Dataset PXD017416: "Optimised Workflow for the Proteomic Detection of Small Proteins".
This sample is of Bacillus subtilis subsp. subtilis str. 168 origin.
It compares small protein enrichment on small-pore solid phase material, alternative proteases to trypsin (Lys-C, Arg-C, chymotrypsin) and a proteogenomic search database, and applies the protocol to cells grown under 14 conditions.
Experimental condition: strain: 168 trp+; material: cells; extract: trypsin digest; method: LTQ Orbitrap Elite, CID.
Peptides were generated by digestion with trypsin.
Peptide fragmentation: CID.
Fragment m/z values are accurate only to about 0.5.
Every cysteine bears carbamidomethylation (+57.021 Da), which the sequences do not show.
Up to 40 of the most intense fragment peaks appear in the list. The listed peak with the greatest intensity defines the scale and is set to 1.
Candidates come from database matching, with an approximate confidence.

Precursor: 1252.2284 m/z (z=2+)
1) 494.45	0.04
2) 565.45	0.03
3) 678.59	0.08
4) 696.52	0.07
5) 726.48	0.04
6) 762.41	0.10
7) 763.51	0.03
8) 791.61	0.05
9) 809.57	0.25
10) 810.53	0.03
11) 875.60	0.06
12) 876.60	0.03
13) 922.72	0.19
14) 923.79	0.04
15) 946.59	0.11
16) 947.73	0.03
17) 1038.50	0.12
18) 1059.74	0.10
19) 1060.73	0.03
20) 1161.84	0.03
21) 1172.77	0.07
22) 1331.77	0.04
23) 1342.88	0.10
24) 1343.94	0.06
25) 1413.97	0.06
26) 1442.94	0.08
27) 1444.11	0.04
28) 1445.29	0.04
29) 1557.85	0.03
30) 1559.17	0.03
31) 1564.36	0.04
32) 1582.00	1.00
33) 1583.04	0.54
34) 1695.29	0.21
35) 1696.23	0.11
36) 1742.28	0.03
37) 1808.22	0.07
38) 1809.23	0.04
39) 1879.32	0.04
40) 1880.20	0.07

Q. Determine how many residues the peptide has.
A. Length: 25 residues.

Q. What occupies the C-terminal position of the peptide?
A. K, that is, lysine.

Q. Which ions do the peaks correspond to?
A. y16 = 1582.00; y16 13C = 1583.04; b8 = 809.57; b9 = 922.72; y21^2 = 1038.50; y9 = 946.59; y7 = 762.41; y10 = 1059.74; y13 = 1342.88; b7-H2O = 678.59; y18 = 1808.22; b7 = 696.52; y11 = 1172.77; y13 13C = 1343.94; y14 = 1413.97; y8 = 875.60; y18 13C = 1809.23; y19 = 1879.32; b9 13C = 923.79; y8 13C = 876.60; y7 13C = 763.51; b8 13C = 810.53; y10 13C = 1060.73; y9 13C = 947.73; b12 = 1161.84; b18 = 1742.28

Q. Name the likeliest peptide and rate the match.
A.
  ALMLPVAILPAAGILLAIGNAMQNK, almost certain